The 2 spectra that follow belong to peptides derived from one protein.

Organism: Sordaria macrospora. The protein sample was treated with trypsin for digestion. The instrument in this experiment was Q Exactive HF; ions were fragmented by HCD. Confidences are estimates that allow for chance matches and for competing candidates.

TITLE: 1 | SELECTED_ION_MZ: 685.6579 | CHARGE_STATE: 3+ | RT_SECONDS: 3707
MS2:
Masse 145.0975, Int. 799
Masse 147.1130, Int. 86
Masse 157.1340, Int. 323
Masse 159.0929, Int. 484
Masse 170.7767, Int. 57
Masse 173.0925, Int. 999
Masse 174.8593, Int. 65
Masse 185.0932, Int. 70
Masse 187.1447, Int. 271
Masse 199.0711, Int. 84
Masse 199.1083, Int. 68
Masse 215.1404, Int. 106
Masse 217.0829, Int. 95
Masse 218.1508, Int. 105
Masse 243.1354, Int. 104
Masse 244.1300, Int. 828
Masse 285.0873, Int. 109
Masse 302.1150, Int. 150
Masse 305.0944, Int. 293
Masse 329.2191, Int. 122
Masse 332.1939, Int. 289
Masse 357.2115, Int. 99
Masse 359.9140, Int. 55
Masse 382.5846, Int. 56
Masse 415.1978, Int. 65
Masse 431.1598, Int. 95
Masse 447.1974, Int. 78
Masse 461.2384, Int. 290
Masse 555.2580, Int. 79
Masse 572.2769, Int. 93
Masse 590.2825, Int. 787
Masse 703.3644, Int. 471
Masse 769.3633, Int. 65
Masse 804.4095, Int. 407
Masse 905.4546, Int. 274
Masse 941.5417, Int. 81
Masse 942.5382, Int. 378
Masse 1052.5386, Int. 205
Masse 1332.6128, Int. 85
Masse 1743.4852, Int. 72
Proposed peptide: TAAIWDESEFTTLEENAK, 99%
Fragment ions: 147.1130 y1, 218.1508 y2, 332.1939 y3, 461.2384 y4, 590.2825 y5, 703.3644 y6, 804.4095 y7, 905.4546 y8, 1052.5386 y9, 173.0925 b2, 244.1300 b3, 357.2115 b4, 572.2769 y5-H2O, 769.3633 b7-H2O, 145.0975 a2, 329.2191 a4, 187.1447 TL-CO internal, 199.0711 ES-H2O internal, 215.1404 TL internal, 217.0829 ES internal, 243.1354 LE internal, 302.1150 WD internal, 415.1978 IWD internal, 431.1598 WDE internal, 159.0929 immonium W

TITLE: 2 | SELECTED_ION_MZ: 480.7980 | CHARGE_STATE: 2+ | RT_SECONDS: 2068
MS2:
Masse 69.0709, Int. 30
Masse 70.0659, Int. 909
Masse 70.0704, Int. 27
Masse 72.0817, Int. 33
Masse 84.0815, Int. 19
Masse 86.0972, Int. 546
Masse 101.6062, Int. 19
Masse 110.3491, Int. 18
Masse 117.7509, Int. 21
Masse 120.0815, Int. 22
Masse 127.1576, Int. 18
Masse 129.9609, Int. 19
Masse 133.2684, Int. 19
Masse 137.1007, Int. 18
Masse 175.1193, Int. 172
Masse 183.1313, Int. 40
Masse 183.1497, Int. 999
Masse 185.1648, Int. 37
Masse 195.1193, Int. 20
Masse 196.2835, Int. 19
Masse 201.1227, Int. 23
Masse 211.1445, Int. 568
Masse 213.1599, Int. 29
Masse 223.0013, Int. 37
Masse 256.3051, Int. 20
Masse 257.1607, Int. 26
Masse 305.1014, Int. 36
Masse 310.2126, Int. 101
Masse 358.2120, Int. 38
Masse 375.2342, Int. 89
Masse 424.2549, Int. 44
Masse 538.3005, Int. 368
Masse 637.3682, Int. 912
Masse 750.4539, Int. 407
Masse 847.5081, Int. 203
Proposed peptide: IPIVYTVR, 99%
Fragment ions: 175.1193 y1, 375.2342 y3, 538.3005 y4, 637.3682 y5, 750.4539 y6, 847.5081 y7, 424.2549 y7 2+, 211.1445 b2, 257.1607 y2-NH3, 358.2120 y3-NH3, 183.1497 a2, 185.1648 IV-CO internal, 201.1227 TV internal, 213.1599 IV internal, 310.2126 PIV internal, 70.0659 immonium P, 72.0817 immonium V, 86.0972 immonium L/I

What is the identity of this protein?
Pentafunctional AROM polypeptide (SMACR_02366, A0A8S8ZL03).